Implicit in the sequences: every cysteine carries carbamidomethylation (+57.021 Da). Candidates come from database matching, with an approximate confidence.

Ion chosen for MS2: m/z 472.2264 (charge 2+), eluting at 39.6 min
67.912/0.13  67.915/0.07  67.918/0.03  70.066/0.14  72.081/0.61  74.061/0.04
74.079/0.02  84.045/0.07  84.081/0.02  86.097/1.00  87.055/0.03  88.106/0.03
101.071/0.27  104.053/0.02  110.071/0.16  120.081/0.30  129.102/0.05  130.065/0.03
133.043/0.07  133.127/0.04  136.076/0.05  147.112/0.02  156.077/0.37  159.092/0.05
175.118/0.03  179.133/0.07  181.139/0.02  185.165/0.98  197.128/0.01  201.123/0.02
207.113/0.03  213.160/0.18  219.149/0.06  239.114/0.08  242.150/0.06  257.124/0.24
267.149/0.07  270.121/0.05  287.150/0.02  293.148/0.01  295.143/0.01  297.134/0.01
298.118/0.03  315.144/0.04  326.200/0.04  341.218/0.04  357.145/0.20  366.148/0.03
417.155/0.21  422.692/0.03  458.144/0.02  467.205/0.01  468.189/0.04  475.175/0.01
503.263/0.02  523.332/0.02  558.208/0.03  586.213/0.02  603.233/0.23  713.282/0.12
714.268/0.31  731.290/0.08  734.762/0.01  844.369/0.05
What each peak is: 72.081 -> imm(V) | 74.061 -> imm(T) | 84.045 -> imm(Q-NH3) | 86.097 -> imm(L/I) | 101.071 -> imm(Q) | 110.071 -> imm(H) | 133.043 -> imm(C(cam)) | 156.077 -> y1 | 159.092 -> imm(W) | 185.165 -> a2 | 213.160 -> b2 | 239.114 -> y2-H2O | 242.150 -> int(IQ) | 257.124 -> y2 | 287.150 -> int(QW-CO) | 315.144 -> int(QW) | 341.218 -> b3 | 357.145 -> y5-H2O^2 | 366.148 -> y5^2 | 417.155 -> y3 | 422.692 -> y6^2 | 475.175 -> int(QWC) | 603.233 -> y4 | 713.282 -> y5-H2O | 714.268 -> y5-NH3 | 731.290 -> y5 | 844.369 -> y6
Proposed peptides: {"VIQWCTH": "99%"}
Chemical formula: C42H62N12O11S | Monoisotopic mass: 942.4382 Da | Intensity explained: 77% | Bonds covered: 6 of 6 | Observed mass: 942.438 Da

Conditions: Taxonomy: Homo sapiens. Recorded for this sample: strain: HCA2-hTert; material: primary fibroblasts; genotype: ATG5 knockout; treatment: heavy SILAC labeling (13C6 Arg, 13C6 Lys); time: 4 days of labeling; medium: SILAC MEM with 15% dialyzed FBS; setting: confluent quiescent culture; fraction: 5. For these spectra the fragmentation method was HCD.